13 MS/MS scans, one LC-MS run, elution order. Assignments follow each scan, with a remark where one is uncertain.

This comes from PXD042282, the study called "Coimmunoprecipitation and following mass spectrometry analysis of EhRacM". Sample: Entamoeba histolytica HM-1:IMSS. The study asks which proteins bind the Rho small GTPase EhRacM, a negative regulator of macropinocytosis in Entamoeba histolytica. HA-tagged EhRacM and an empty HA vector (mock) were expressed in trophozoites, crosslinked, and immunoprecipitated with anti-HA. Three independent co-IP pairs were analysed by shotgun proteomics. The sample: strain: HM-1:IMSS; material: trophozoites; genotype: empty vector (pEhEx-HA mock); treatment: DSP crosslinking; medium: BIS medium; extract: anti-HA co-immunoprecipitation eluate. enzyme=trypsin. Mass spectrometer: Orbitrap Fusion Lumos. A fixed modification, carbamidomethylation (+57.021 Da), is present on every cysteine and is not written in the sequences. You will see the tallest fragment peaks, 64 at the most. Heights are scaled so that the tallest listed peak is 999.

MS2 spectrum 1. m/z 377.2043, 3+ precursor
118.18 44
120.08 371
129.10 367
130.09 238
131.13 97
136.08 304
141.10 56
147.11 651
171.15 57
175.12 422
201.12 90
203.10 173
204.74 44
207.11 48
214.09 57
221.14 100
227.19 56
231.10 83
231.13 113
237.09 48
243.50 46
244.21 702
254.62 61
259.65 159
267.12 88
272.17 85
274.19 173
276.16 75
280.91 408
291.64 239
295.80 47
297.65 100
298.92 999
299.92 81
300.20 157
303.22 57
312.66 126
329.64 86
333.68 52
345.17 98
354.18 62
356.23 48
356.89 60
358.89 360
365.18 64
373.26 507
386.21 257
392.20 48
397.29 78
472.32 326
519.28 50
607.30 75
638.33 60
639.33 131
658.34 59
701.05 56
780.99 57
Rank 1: KHGMGM[Oxidation]VVVR [uncertain, 50%] or KHGM[Oxidation]GMVVVR [outside chance, 35%]
Labelled peaks (first sequence): y1 = 175.12 | y2 = 274.19 | y3 = 373.26 | y4 = 472.32 | b6++ = 329.64

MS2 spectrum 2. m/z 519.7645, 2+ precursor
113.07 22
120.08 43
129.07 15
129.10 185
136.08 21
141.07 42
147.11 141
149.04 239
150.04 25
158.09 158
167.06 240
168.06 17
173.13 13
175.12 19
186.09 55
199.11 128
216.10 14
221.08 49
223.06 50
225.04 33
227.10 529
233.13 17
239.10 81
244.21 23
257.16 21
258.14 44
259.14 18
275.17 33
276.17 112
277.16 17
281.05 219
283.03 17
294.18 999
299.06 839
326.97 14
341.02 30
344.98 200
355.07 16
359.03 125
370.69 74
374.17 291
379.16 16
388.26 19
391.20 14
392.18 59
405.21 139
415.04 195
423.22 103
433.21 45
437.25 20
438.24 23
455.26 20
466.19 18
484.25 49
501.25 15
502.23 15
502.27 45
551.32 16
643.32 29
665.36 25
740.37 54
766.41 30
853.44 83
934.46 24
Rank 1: NASTNYIQK [probable, 90%]
Labelled peaks: y1 = 147.11 | y2 = 275.17 | y3 = 388.26 | y4 = 551.32 | y5 = 665.36 | y6 = 766.41 | y7 = 853.44 | b2 = 186.09 | b4 = 374.17 | y1-H2O = 129.10 | y2-H2O = 257.16 | y2-NH3 = 258.14 | a2 = 158.09 | imm Y = 136.08

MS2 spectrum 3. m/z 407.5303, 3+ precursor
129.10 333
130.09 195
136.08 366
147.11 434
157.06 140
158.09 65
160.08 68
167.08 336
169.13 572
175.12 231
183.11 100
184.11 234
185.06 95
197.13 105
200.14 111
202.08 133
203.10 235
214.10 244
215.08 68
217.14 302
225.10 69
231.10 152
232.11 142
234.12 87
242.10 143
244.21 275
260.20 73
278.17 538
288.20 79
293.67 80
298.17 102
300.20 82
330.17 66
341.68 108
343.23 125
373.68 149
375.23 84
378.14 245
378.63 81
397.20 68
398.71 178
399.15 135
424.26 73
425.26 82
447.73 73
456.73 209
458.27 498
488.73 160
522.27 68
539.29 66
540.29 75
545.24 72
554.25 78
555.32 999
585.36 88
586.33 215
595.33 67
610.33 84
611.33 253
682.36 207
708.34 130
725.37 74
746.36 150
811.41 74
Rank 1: LMTESHM[Oxidation]SLR [probable, 90%]
Labelled peaks: y1 = 175.12 | y2 = 288.20 | y3 = 375.23 | y4 = 522.27 | y5++ = 330.17 | y6 = 746.36 | y6++ = 373.68 | y8++ = 488.73 | y9++ = 554.25 | y1-NH3 = 158.09 | y4-CH4SO = 458.27 | y5-CH4SO = 595.33 | y5-CH4SO++ = 298.17 | y6-CH4SO = 682.36 | y6-CH4SO++ = 341.68 | y7-CH4SO = 811.41 | y8-CH4SO++ = 456.73 | y9-H2O++ = 545.24 | a2 = 217.14

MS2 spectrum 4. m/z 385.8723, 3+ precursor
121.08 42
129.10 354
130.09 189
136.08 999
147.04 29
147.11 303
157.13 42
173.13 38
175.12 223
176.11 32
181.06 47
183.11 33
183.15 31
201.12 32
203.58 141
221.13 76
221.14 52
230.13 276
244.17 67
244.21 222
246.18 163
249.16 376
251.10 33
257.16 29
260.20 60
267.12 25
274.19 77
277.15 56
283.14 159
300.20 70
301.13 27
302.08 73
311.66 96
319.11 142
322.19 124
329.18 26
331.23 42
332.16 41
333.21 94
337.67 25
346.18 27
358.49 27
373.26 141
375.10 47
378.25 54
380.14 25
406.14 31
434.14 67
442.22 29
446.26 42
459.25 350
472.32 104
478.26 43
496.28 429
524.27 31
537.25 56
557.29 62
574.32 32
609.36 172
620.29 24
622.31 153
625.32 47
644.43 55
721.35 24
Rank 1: KYGMGM[Oxidation]VVVR [probable, 95%]
Labelled peaks: y1 = 175.12 | y2 = 274.19 | y3 = 373.26 | y4 = 472.32 | b5 = 537.25 | y2-NH3 = 257.16 | b3-NH3 = 332.16 | b6-CH4SO = 620.29 | internal-M[Oxidation]VV = 346.18 | imm Y = 136.08

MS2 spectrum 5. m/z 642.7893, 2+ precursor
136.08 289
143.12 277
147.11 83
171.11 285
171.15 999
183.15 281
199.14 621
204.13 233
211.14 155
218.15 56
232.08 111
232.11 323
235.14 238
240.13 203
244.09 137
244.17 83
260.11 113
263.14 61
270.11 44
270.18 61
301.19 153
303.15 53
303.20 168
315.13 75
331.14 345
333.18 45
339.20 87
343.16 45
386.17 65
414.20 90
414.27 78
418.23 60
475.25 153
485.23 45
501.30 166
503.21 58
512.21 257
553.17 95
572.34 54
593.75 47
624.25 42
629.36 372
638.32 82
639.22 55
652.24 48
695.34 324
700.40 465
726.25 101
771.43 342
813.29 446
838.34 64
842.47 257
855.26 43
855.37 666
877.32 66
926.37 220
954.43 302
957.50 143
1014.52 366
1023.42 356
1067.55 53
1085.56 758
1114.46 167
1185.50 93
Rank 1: VACVCGYGDVGK [secure, 99%]
Labelled peaks: y1 = 147.11 | y2 = 204.13 | y3 = 303.20 | y4 = 418.23 | y5 = 475.25 | y6 = 638.32 | y7 = 695.34 | y8 = 855.37 | y9 = 954.43 | y10 = 1114.46 | y11 = 1185.50 | b2 = 171.11 | b3 = 331.14 | y8-NH3 = 838.34 | a2 = 143.12 | a3 = 303.15 | imm Y = 136.08
Apparently also in the isolation window: VVAGDAAAGASLGPK/2 at m/z 642.35, with b2 = 199.14 | y2 = 244.17 | b3 = 270.18 | y3 = 301.19 | y4 = 414.27 | y5 = 501.30 | y6 = 572.34 | y7 = 629.36 | y8 = 700.40 | y9 = 771.43 | y10 = 842.47 | y11 = 957.50 | y12 = 1014.52 | y13 = 1085.56

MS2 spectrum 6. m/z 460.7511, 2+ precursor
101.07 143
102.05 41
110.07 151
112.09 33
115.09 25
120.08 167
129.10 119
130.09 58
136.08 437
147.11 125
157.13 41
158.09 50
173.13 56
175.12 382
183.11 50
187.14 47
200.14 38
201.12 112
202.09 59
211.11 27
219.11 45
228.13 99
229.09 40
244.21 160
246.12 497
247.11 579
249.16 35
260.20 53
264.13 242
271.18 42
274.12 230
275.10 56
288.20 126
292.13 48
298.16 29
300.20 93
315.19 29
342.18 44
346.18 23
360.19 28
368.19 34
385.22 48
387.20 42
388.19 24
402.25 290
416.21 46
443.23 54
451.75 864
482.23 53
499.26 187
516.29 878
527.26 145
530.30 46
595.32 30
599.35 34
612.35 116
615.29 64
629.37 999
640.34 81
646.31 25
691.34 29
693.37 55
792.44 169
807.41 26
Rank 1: QYLNNLR [favoured, 80%] or QYINNLR [outside chance, 15%]
Labelled peaks (first sequence): y1 = 175.12 | y2 = 288.20 | y3 = 402.25 | y4 = 516.29 | y5 = 629.37 | y5++ = 315.19 | y6 = 792.44 | b2 = 292.13 | y1-NH3 = 158.09 | y2-NH3 = 271.18 | y3-NH3 = 385.22 | y4-NH3 = 499.26 | y5-NH3 = 612.35 | b2-H2O = 274.12 | b2-NH3 = 275.10 | b3-H2O = 387.20 | b3-NH3 = 388.19 | b5-H2O = 615.29 | a1 = 101.07 | a2 = 264.13 | p-H2O++ = 451.75 | internal-NN = 229.09 | internal-LNN = 342.18 | imm R-NH3 = 112.09 | imm Y = 136.08
Apparently also in the isolation window: LNYALNGR/2 at m/z 460.75, with b2 = 228.13 | y3 = 346.18 | y5 = 530.30 | y6 = 693.37 | y7 = 807.41

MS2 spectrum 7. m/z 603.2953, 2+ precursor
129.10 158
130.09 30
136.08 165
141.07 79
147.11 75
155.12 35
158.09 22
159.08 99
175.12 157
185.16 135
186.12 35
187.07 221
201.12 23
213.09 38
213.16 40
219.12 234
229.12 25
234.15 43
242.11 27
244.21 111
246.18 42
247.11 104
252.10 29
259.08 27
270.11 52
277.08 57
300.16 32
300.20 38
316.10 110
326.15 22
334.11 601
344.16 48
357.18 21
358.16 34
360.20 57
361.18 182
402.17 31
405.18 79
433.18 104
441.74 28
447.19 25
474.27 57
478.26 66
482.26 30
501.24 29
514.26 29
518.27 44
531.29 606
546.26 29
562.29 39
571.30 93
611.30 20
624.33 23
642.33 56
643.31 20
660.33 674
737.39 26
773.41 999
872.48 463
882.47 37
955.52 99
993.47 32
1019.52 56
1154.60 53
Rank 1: GEM[Oxidation]VLEGIGER [secure, 99%]
Labelled peaks: y1 = 175.12 | y3 = 361.18 | y4 = 474.27 | y5 = 531.29 | y6 = 660.33 | y7 = 773.41 | y8 = 872.48 | y9 = 1019.52 | b2 = 187.07 | b3 = 334.11 | b4 = 433.18 | b5 = 546.26 | y1-NH3 = 158.09 | y3-NH3 = 344.16 | y5-NH3 = 514.26 | y6-H2O = 642.33 | y6-NH3 = 643.31 | y9-CH4SO = 955.52 | b3-CH4SO = 270.11 | b3-H2O = 316.10 | b5-CH4SO = 482.26 | b6-CH4SO = 611.30 | a2 = 159.08 | a4 = 405.18 | a5 = 518.27 | p-CH4SO++ = 571.30 | internal-VL-CO = 185.16 | internal-VL = 213.16 | internal-M[Oxidation]V-CO = 219.12 | internal-M[Oxidation]V = 247.11 | internal-EM[Oxidation]-H2O = 259.08 | internal-EM[Oxidation] = 277.08 | internal-LEG = 300.16 | internal-EGIG = 357.18 | internal-M[Oxidation]VL = 360.20

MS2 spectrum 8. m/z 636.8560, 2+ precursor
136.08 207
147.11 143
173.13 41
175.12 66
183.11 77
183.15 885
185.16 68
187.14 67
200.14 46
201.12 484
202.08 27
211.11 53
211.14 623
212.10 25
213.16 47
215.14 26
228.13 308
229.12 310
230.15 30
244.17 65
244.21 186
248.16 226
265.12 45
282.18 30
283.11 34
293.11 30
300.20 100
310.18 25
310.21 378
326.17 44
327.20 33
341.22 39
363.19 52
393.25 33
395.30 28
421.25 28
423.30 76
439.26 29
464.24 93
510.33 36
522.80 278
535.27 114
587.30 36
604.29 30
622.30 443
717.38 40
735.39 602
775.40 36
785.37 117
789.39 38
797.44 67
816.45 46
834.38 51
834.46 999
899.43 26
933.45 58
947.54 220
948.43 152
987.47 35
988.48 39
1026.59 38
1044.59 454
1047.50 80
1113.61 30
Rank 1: VEPIVISATDTK [secure, 99%]
Labelled peaks: y1 = 147.11 | y2 = 248.16 | y3 = 363.19 | y4 = 464.24 | y5 = 535.27 | y6 = 622.30 | y7 = 735.39 | y8 = 834.46 | y9 = 947.54 | y10 = 1044.59 | y10++ = 522.80 | b2 = 229.12 | b3 = 326.17 | b4 = 439.26 | y2-H2O = 230.15 | y6-H2O = 604.29 | y7-H2O = 717.38 | y8-H2O = 816.45 | y10-H2O = 1026.59 | b2-H2O = 211.11 | b4-H2O = 421.25 | a2 = 201.12 | internal-PI-CO = 183.15 | internal-IV-CO = 185.16 | internal-PI = 211.14 | internal-IV = 213.16 | internal-PIV = 310.21 | internal-PIVI = 423.30 | internal-PIVIS = 510.33
Apparently also in the isolation window: LNVYFSESSTK/2 at m/z 637.82, with b2 = 228.13 | b3 = 327.20 | y7 = 785.37 | y8 = 948.43 | y9 = 1047.50

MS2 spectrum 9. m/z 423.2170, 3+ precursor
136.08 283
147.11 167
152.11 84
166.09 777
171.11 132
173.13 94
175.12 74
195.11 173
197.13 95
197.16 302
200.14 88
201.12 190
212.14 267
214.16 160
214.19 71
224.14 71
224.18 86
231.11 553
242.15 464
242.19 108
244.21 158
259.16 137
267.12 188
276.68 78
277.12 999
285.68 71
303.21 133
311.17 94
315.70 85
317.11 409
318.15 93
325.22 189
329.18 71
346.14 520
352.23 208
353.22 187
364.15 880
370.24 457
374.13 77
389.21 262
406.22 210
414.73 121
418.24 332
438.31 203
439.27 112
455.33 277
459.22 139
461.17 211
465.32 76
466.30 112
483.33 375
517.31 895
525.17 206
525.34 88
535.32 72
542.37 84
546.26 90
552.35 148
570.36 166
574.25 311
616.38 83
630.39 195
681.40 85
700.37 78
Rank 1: M[Oxidation]FDDLIVDRK [secure, 99%]
Labelled peaks: y1 = 147.11 | y2 = 303.21 | y2++ = 152.11 | y3 = 418.24 | y4 = 517.31 | y4++ = 259.16 | y5 = 630.39 | y5++ = 315.70 | b4 = 525.17 | b2-CH4SO = 231.11 | b3-CH4SO = 346.14 | b4-CH4SO = 461.17 | b5-CH4SO = 574.25 | a2 = 267.12

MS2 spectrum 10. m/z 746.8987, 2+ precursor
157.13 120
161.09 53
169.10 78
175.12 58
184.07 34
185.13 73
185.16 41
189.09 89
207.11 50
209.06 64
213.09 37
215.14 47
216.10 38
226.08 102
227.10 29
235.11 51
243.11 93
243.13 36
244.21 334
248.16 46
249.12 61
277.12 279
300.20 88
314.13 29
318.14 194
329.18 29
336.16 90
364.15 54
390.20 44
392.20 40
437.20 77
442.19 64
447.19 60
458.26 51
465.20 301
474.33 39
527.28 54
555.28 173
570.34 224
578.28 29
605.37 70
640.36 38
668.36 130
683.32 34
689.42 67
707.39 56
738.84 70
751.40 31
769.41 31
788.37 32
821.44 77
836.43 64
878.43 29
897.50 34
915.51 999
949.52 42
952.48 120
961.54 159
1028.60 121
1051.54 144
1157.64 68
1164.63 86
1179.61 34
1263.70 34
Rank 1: TSFEIPESQLITK [secure, 99%]
Labelled peaks: y2 = 248.16 | y4 = 474.33 | y6 = 689.42 | y8 = 915.51 | y8++ = 458.26 | y9 = 1028.60 | y10 = 1157.64 | b2 = 189.09 | b3 = 336.16 | b4 = 465.20 | b5 = 578.28 | y8-H2O = 897.50 | b3-H2O = 318.14 | b4-H2O = 447.19 | a2 = 161.09 | a4 = 437.20 | internal-PES = 314.13 | internal-SQL = 329.18 | internal-SFE = 364.15 | internal-FEI = 390.20 | internal-PESQ = 442.19 | internal-PESQL = 555.28 | internal-PESQLI = 668.36

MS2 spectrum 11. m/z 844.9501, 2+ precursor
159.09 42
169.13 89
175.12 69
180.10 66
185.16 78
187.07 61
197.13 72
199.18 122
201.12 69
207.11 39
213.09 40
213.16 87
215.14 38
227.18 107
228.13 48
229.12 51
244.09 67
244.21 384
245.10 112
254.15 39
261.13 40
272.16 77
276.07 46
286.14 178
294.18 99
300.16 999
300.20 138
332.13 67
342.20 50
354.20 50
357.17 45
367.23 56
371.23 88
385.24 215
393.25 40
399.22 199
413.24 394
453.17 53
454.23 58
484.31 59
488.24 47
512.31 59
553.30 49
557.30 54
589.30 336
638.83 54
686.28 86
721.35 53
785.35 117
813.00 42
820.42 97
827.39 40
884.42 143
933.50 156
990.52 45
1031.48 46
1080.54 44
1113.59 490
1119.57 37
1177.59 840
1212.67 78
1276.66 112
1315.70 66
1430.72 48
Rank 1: ADLIVPM[Oxidation]SPQEVVFK [secure, 99%]
Labelled peaks: y2 = 294.18 | y3 = 393.25 | y8 = 933.50 | y9 = 1080.54 | y10 = 1177.59 | y10++ = 589.30 | y11 = 1276.66 | y11++ = 638.83 | b2 = 187.07 | b3 = 300.16 | b4 = 413.24 | b5 = 512.31 | y10-CH4SO = 1113.59 | y10-CH4SO++ = 557.30 | y11-CH4SO = 1212.67 | a3 = 272.16 | a4 = 385.24 | a5 = 484.31 | internal-VP-CO = 169.13 | internal-IV-CO = 185.16 | internal-VP = 197.13 | internal-LI-CO = 199.18 | internal-DL-CO = 201.12 | internal-IV = 213.16 | internal-LI = 227.18 | internal-DL = 229.12 | internal-PM[Oxidation] = 245.10 | internal-PM[Oxidation]S = 332.13 | internal-DLI = 342.20 | internal-QEV = 357.17 | internal-PQEV = 454.23 | internal-PQEVV = 553.30 | internal-PM[Oxidation]SPQE = 686.28

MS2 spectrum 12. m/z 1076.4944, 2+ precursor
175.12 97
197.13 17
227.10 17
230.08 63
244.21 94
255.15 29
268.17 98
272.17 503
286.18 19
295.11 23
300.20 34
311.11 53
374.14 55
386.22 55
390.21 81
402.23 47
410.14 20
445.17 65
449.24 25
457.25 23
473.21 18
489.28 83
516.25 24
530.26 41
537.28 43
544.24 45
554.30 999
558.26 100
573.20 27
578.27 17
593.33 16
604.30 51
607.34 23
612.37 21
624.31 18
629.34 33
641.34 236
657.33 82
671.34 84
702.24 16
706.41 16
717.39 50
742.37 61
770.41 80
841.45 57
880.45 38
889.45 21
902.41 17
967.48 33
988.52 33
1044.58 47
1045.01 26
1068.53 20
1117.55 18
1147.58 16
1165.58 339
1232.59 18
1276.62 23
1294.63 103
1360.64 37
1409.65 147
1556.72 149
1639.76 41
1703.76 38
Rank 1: ATIYM[Oxidation]FDEPTSYLDVSQR [secure, 99%]
Labelled peaks: y1 = 175.12 | y3 = 390.21 | y4 = 489.28 | y5 = 604.30 | y6 = 717.39 | y7 = 880.45 | y8 = 967.48 | y9 = 1068.53 | y10 = 1165.58 | y11 = 1294.63 | y12 = 1409.65 | y13 = 1556.72 | y14 = 1703.76 | b3 = 286.18 | b4 = 449.24 | y10-H2O = 1147.58 | y11-H2O = 1276.62 | y14-CH4SO = 1639.76 | b3-H2O = 268.17 | b5-H2O = 578.27 | internal-M[Oxidation]FD = 410.14 | internal-YM[Oxidation]FD = 573.20

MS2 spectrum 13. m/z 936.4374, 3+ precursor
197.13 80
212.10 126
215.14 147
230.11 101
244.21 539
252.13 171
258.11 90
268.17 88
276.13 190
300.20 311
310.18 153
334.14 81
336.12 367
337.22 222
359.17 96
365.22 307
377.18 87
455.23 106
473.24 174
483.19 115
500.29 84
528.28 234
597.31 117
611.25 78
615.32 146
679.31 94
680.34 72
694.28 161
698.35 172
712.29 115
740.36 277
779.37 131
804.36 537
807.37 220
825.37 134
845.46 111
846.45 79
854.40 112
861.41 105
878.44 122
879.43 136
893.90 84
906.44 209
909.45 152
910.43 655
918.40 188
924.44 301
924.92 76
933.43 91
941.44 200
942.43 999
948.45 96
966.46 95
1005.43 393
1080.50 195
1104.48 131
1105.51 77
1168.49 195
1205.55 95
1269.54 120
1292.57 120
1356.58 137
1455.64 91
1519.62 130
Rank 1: DGYFQTLVPPGIYSTYSNPSM[Oxidation]YYK [secure, 99%]
Labelled peaks: y2 = 310.18 | y3 = 473.24 | y6 = 804.36 | y7 = 918.40 | y8 = 1005.43 | y9 = 1168.49 | y10 = 1269.54 | y11 = 1356.58 | y15++ = 893.90 | y16++ = 942.43 | b3 = 336.12 | b4 = 483.19 | b5 = 611.25 | b6 = 712.29 | b7 = 825.37 | b8 = 924.44 | y3-H2O = 455.23 | y6-CH4SO = 740.36 | y7-CH4SO = 854.40 | y8-CH4SO = 941.44 | y10-CH4SO = 1205.55 | y11-CH4SO = 1292.57 | y12-CH4SO = 1455.64 | y16-CH4SO++ = 910.43 | y16-H2O++ = 933.43 | b6-H2O = 694.28 | b7-H2O = 807.37 | b8-H2O = 906.44 | internal-VP = 197.13 | internal-NP = 212.10 | internal-TL = 215.14 | internal-QT = 230.11 | internal-PPG = 252.13 | internal-PGI = 268.17 | internal-FQ = 276.13 | internal-FQT-H2O = 359.17 | internal-PPGI = 365.22 | internal-FQT = 377.18 | internal-PPGIY = 528.28 | internal-PPGIYS = 615.32